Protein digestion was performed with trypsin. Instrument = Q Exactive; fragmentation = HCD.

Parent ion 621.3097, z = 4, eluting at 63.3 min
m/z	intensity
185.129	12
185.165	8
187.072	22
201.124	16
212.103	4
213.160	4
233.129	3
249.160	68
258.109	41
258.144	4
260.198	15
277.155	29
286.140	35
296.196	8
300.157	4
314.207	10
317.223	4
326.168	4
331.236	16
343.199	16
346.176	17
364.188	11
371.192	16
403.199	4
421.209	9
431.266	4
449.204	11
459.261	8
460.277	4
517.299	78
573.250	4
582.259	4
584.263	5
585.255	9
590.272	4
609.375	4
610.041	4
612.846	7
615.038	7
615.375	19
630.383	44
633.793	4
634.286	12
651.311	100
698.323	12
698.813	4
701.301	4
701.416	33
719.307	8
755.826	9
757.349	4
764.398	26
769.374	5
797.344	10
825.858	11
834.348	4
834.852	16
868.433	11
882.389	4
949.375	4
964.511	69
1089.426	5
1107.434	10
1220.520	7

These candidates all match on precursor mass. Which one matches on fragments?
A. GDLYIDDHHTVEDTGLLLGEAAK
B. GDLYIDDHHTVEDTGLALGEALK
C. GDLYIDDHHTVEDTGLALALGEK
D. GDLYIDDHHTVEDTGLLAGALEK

Choice B, GDLYIDDHHTVEDTGLALGEALK.

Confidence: almost certain, 99%
Fragment ions:
517.299,y5
630.383,y6
258.109,internal GEA
286.140,b3
701.416,y7
331.236,y3
371.192,internal ALGE
343.199,internal TGLA
834.852,b15^2+
260.198,y2
698.323,b12^2+
449.204,b4
825.858,b15-H2O^2+
314.207,y3-NH3
797.344,b14-H2O^2+
755.826,b13^2+
421.209,a4
584.263,b10^2+
633.793,b11^2+
460.277,y4
300.157,internal LGE
258.144,a3
882.389,b16-H2O^2+
Likely co-fragmented peptide: YLSLLPYTDR/2 at m/z 620.83, with b2 277.155, b3 364.188, y5 651.311, y6 764.398, y8 964.511